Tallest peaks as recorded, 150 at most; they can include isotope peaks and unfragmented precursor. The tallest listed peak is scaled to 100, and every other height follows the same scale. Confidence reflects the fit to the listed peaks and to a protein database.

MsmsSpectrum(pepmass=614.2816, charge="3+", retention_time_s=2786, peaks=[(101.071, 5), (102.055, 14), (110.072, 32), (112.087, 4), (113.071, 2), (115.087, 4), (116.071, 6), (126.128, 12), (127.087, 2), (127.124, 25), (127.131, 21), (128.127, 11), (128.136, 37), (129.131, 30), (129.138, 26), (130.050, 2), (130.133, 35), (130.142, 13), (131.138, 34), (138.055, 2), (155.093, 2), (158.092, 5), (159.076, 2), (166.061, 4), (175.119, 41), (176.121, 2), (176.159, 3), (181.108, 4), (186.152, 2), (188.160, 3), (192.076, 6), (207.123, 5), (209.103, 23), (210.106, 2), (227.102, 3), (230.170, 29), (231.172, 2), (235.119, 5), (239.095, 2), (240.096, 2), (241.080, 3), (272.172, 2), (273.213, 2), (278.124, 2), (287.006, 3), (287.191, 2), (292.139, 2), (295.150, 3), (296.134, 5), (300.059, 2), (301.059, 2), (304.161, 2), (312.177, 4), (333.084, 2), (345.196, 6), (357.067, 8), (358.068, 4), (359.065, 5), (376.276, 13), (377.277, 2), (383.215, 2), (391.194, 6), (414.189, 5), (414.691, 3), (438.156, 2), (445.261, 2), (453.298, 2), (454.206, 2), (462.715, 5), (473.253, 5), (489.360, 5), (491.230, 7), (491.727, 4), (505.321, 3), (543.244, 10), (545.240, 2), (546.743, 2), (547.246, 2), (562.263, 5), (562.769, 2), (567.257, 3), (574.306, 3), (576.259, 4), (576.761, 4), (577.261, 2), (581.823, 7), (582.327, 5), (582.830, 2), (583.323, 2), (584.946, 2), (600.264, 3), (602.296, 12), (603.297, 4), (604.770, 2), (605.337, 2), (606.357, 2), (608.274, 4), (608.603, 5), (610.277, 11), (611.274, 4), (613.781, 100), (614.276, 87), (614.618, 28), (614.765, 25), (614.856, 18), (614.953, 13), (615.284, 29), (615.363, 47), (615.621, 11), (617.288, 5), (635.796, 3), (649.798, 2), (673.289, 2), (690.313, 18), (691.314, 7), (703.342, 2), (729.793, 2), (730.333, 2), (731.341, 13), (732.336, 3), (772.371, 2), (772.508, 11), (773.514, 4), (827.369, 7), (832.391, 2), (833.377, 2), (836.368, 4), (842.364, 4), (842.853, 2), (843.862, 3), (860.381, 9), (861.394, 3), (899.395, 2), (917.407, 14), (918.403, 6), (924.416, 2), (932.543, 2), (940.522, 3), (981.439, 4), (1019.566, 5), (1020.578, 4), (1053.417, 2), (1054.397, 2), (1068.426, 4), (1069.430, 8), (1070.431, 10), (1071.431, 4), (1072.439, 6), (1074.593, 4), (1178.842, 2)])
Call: [+229.1629]-DQEEEGPHFC[+57.0215]AHR
Confidence: secure, 99%
Modified residues: a TMT 6/10/11-plex tag on the N-terminus and carbamidomethylation on C10
Explained intensity: 56%
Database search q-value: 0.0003
Neutral mass: 1839.823 Da
Stretches of unproven order: none
Assignments: 101.07 [imm. Q], 102.06 [imm. E], 110.07 [imm. H], 112.09 [imm. R-NH3], 126.13 [tag reporter], 127.12 [tag reporter], 127.13 [tag reporter], 128.13 [tag reporter], 128.14 [tag reporter], 129.13 [tag reporter], 129.14 [tag reporter], 130.13 [tag reporter], 130.14 [tag reporter], 131.14 [tag reporter], 158.09 [y1-NH3], 175.12 [y1], 176.12 [y1 isotope], 181.11 [internal AH-CO], 207.12 [internal PH-CO], 209.10 [internal AH], 210.11 [internal AH isotope], 230.17 [cleaved tag], 231.17 [cleaved tag isotope], 235.12 [internal PH], 292.14 [internal GPH], 295.15 [y2-NH3], 312.18 [y2], 345.20 [b1], 383.22 [y3], 414.19 [y6++], 414.69 [y6++ isotope], 445.26 [a2], 454.21 [y7-NH3++], 462.72 [y7++], 473.25 [b2], 491.23 [y8++], 491.73 [y8++ isotope], 543.24 [y4], 546.74 [y9-H2O++], 547.25 [y9-H2O++ isotope], 567.26 [b8-H2O++], 574.31 [a3], 576.26 [b8++], 576.76 [b8++ isotope], 577.26 [b8++ 2nd isotope], 602.30 [b3], 603.30 [b3 isotope], 608.27 [prec-H2O+++], 608.60 [prec-NH3+++], 614.28 [prec+++], 649.80 [b9++], 673.29 [y5-NH3], 690.31 [y5], 691.31 [y5 isotope], 703.34 [a4], 731.34 [b4], 827.37 [y6], 832.39 [a5], 842.36 [b5-H2O], 860.38 [b5], 899.40 [b6-H2O], 917.41 [b6], 918.40 [b6 isotope], 924.42 [y7], 981.44 [y8]

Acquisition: Organism of origin: Canis lupus familiaris. Conditions of this sample: material: cerebrospinal fluid. Protein digestion was performed with trypsin. MS/MS acquired on Q Exactive Plus.